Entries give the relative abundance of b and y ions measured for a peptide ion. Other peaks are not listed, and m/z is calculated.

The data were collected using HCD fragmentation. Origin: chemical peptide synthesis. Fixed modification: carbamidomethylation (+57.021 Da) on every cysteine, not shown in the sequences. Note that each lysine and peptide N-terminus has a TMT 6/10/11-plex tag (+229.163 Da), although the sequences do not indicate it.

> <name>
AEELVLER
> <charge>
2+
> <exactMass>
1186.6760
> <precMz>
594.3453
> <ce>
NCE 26
质荷比	相对强度	归属
175.119	100	y1
301.207	13	b1
304.162	6	y2
417.246	5	y3
430.250	20	b2
516.314	5	y4
559.292	28	b3
629.398	27	y5
672.377	36	b4
758.441	15	y6
771.445	69	b5
884.529	41	b6
887.483	18	y7
1013.572	69	b7

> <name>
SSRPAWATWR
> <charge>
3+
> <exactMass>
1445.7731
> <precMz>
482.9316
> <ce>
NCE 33
质荷比	相对强度	归属
175.119	89	y1
280.671	96	b3(2+)
317.202	11	b1
361.198	12	y2
364.716	6	b5(2+)
404.234	14	b2
444.230	10	y7(2+)
457.756	6	b6(2+)
462.246	25	y3
493.274	36	b7(2+)
522.280	17	y8(2+)
533.283	65	y4
543.798	100	b8(2+)
560.335	7	b3
636.838	38	b9(2+)
719.362	42	y5
790.399	18	y6
887.452	54	y7
1086.589	7	b8

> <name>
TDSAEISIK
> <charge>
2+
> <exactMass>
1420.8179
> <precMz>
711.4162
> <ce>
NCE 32
质荷比	相对强度	归属
331.218	22	b1
376.276	100	y1
446.245	97	b2
489.360	29	y2
533.277	22	b3
576.392	60	y3
604.314	16	b4
689.476	32	y4
733.357	68	b5
818.518	16	y5
846.441	44	b6
889.556	18	y6
933.473	32	b7
976.588	61	y7
1046.557	19	b8
1091.615	15	y8

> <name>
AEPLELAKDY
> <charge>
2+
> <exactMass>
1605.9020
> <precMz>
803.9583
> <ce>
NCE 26
质荷比	相对强度	归属
301.207	12	b1
430.250	54	b2
527.303	2	b3
589.337	2	y8(2+)
640.387	5	b4
654.366	7	y3
655.908	23	b8(2+)
713.421	100	b9(2+)
725.403	11	y4
769.429	13	b5
838.487	16	y5
882.513	7	b6
953.551	7	b7
967.530	7	y6
1080.614	2	y7
1177.667	54	y8
1306.709	11	y9

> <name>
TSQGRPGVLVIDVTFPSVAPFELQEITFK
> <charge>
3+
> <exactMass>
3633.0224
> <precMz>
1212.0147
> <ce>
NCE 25
质荷比	相对强度	归属
376.276	8	y1
523.344	4	y2
624.392	12	y3
669.409	4	b11(2+)
726.922	38	b12(2+)
737.476	8	y4
740.916	19	y10(2+)
776.456	19	b13(2+)
826.980	19	b14(2+)
866.518	4	y5
900.514	81	b15(2+)
918.011	38	y14(2+)
949.041	8	b16(2+)
991.545	8	y15(2+)
992.557	8	b17(2+)
994.577	8	y6
1042.069	46	y16(2+)
1077.610	100	b19(2+)
1107.661	8	y7
1205.659	8	y19(2+)
1264.192	8	b22(2+)
1320.734	8	b23(2+)
1384.763	4	b24(2+)
1449.284	8	b25(2+)
1480.825	35	y10
1551.862	19	y11
1800.022	4	b15
1835.015	15	y14

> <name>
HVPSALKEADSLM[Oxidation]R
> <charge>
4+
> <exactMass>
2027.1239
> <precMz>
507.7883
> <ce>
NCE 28
质荷比	相对强度	归属
175.119	4	y1
184.118	4	b1(2+)
233.652	8	b2(2+)
282.179	6	b3(2+)
322.154	3	y2
325.695	17	b4(2+)
361.213	16	b5(2+)
367.229	71	b1
397.925	26	b7(3+)
417.755	4	b6(2+)
435.238	2	y3
440.940	20	b8(3+)
460.257	1	y10(3+)
464.619	7	b9(3+)
466.298	100	b2
489.268	3	y11(3+)
502.961	5	b10(3+)
521.619	93	y12(3+)
531.972	1	b11(3+)
554.641	2	y13(3+)
563.350	1	b3
596.384	5	b7(2+)
597.821	32	y8(2+)
637.297	17	y5
650.382	2	b4
654.363	15	y9(2+)
660.906	2	b8(2+)
689.882	17	y10(2+)
696.424	1	b9(2+)
708.334	7	y6
721.419	8	b5
733.398	21	y11(2+)
781.924	23	y12(2+)
837.377	9	y7

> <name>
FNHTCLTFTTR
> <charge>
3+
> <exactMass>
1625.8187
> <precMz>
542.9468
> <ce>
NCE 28
质荷比	相对强度	归属
175.119	18	y1
314.674	59	b3(2+)
365.198	76	b4(2+)
377.214	12	y3
445.213	53	b5(2+)
449.726	6	y7(2+)
491.282	47	b2
500.250	18	y8(2+)
501.755	24	b6(2+)
524.283	41	y4
552.279	12	b7(2+)
568.779	6	y9(2+)
625.330	100	y5
628.340	53	b3
729.388	6	b4
738.414	71	y6
898.445	88	y7
999.493	24	y8

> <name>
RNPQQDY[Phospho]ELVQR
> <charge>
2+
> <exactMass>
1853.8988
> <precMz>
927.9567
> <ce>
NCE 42
质荷比	相对强度	归属
175.119	100	y1
303.178	32	y2
386.271	50	b1
402.246	17	y3
484.759	56	b6(2+)
500.314	31	b2
515.330	38	y4
606.274	22	b7(2+)
644.373	7	y5
670.795	33	b8(2+)
725.426	9	b4
727.337	11	b9(2+)
887.402	35	y6
968.511	44	b6
1355.599	15	y10